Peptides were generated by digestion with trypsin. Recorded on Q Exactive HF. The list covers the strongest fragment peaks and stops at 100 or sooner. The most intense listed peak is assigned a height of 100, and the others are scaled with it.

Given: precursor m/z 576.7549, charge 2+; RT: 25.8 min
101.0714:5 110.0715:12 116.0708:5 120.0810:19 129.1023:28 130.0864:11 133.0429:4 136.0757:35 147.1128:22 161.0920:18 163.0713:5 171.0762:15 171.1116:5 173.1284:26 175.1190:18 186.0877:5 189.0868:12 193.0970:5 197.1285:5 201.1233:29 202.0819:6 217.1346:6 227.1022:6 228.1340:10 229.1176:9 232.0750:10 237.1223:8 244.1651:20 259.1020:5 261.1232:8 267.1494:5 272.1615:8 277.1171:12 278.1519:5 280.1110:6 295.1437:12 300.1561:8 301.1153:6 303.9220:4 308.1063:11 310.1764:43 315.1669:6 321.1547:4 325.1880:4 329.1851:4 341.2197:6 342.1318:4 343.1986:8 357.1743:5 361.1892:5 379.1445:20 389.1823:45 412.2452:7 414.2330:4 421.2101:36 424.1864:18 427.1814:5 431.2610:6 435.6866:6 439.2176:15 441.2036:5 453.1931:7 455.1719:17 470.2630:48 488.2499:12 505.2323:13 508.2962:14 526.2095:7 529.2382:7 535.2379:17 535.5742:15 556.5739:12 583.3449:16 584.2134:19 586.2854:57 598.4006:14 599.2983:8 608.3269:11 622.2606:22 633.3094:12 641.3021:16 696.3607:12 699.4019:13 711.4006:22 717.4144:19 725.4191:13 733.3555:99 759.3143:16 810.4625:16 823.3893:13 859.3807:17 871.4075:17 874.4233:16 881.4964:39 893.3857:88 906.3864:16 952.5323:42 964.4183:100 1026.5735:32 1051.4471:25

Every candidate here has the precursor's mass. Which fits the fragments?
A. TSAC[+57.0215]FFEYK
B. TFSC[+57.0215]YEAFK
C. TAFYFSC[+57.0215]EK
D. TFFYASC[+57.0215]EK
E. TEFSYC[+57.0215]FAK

Option A. Totals of matched b and y ions: 9 for A, 2 for B, 2 for C, 2 for D and 2 for E.

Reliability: firm
Annotated peaks: 147.1128 y_1; 310.1764 y_2; 439.2176 y_3; 586.2854 y_4; 733.3555 y_5; 893.3857 y_6; 964.4183 y_7; 1051.4471 y_8; 189.0868 b_2; 129.1023 y_1-H2O; 130.0864 y_1-NH3; 421.2101 y_3-H2O; 171.0762 b_2-H2O; 161.0920 a_2; 379.1445 internal AC[+57.0215]F; 424.1864 internal FFE; 455.1719 internal C[+57.0215]FF; 526.2095 internal AC[+57.0215]FF; 584.2134 internal C[+57.0215]FFE; 120.0810 imm. F; 133.0429 imm. C(cam); 136.0757 imm. Y
Likely interfering peptide: SLAAVQLPEPK/2 at m/z 576.83, with 201.1233 b_2; 244.1651 y_2; 272.1615 b_3; 343.1986 b_4; 470.2630 y_4; 583.3449 y_5; 711.4006 y_6